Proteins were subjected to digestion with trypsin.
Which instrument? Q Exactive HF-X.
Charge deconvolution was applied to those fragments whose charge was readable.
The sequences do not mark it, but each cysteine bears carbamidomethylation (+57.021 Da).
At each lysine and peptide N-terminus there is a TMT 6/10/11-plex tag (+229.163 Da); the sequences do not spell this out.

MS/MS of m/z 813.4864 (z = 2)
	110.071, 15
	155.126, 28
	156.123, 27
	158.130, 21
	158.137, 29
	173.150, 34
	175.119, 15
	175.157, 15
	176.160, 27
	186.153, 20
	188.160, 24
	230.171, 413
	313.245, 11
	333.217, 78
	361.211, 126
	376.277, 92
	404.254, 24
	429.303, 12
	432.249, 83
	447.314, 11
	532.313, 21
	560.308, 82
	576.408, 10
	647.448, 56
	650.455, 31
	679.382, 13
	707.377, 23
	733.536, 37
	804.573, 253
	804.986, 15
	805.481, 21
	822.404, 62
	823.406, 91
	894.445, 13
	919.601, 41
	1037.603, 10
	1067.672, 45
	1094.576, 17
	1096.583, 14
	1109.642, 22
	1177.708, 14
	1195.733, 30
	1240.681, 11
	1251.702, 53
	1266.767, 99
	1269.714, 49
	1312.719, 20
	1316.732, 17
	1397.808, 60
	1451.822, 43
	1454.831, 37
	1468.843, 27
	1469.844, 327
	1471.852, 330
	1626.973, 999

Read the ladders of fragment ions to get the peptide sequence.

In neutral form, the 2+ precursor at m/z 813.4864 has a mass of 1624.958 Da.

y ions, from the C-terminus, starting at water plus a proton (19.018):
y1 376.277: +357.259 = K(+229.16)
y2 733.536: +357.259 = K(+229.16)
y3 804.573: +71.037 = A
y4 919.601: +115.028 = D
Step from the last y ion to MH+: 706.36 = a gap (residues unknown)

Series: b; read from: N-terminus; start: a proton (1.007):
b1 361.211: +360.204 = M with the terminal +229.16
b2 432.249: +71.038 = A
b3 560.308: +128.059 = Q
b4 707.377: +147.069 = F
b5 822.404: +115.027 = D
(MH+ - H2O) less the final b ion: 785.55 = a gap (residues unknown)

The peptide in the match is MAQFDAKK, at 1624.958 Da by calculation.

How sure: very strong, 99%
Annotated peaks: 230.17 cleaved tag; 333.22 a1; 361.21 b1; 376.28 y1; 404.25 a2; 432.25 b2; 532.31 a3; 560.31 b3; 679.38 a4; 707.38 b4; 733.54 y2; 804.57 y3; 822.40 b5; 919.60 y4; 1177.71 y6-NH3